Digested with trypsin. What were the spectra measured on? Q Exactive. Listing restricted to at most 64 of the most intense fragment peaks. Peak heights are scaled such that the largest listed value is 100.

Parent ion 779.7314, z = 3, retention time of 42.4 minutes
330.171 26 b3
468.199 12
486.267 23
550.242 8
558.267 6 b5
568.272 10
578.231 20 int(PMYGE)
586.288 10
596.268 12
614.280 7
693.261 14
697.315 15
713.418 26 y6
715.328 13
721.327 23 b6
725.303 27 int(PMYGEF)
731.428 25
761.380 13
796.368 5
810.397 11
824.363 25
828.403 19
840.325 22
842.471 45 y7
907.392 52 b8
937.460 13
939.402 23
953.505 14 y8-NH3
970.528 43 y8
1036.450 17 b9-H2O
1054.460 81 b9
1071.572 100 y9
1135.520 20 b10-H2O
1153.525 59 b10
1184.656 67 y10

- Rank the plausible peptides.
  TLDPMYGEFVLTQENIEIPK
Estimated confidence: 0.99
Also possible: none

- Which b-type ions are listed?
  b3, b5, b6, b8, b9 and b10.